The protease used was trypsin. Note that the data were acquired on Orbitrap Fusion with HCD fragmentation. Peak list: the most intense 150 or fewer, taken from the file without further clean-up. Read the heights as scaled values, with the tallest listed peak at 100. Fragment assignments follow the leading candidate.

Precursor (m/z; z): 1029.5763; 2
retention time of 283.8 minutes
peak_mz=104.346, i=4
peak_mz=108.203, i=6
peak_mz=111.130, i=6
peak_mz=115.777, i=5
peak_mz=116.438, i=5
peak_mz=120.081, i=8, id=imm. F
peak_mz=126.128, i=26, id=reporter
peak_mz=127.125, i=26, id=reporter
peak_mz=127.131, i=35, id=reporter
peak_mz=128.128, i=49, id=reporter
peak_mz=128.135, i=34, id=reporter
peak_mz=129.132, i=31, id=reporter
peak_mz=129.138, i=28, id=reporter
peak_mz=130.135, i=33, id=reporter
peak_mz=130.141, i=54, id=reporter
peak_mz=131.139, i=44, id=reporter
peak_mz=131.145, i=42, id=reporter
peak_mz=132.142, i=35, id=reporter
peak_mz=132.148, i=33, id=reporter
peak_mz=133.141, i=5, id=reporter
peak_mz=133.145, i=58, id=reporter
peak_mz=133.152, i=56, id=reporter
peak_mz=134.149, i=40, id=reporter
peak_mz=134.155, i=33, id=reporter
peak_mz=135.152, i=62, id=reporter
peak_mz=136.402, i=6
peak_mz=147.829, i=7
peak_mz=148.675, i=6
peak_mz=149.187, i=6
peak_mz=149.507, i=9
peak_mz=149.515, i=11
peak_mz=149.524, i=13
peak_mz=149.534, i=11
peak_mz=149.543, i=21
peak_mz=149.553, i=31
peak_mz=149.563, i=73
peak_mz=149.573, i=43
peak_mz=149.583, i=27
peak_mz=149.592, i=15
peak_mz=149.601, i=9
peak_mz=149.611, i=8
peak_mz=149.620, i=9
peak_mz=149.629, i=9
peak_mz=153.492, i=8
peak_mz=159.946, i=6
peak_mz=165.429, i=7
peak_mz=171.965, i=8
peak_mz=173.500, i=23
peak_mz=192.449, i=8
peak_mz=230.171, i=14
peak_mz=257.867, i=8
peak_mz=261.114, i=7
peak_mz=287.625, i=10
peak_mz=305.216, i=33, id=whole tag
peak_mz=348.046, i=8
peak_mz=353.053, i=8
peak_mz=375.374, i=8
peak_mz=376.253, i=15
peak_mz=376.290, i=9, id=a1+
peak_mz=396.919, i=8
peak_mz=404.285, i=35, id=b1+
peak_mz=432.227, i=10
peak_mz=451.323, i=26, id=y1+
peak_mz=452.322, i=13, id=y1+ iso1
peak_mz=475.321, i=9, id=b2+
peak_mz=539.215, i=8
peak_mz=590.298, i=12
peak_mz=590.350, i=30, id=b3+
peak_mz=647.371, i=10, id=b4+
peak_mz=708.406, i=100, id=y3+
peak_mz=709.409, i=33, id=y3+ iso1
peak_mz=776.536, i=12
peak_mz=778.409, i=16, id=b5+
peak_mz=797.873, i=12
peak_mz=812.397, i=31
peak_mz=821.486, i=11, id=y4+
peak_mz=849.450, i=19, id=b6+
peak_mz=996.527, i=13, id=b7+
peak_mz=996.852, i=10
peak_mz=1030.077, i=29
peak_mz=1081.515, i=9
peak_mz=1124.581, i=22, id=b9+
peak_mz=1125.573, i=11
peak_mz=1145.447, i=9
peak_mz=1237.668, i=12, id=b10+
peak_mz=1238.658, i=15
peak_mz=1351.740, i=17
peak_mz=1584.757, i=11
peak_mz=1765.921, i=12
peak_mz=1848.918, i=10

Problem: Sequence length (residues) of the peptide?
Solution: Residues: 14.

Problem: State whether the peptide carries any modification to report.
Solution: Yes, it is modified: a TMTpro tag on the N-terminus, carbamidomethylation on C13 and a TMTpro tag on K14.

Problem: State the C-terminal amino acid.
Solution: Lysine, written K.

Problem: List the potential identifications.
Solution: [+304.2071]-VADGMAFGALLPC[+57.0215]K[+304.2071]
Conf.: confident, 99%
Next best: -

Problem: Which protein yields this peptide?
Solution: Poly [ADP-ribose] polymerase 1 (Parp1, P11103), residues 283 to 296.

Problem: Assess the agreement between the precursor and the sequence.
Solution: Calculation gives m/z 1029.5722, hence an error of +4.0 ppm.

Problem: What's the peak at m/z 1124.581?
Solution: m/z 1124.581 represents b9+, namely the first 9 residues (VADGMAFGA), charge 1+.

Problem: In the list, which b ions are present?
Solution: b1, b2, b3, b4, b5, b6, b7, b9 and b10.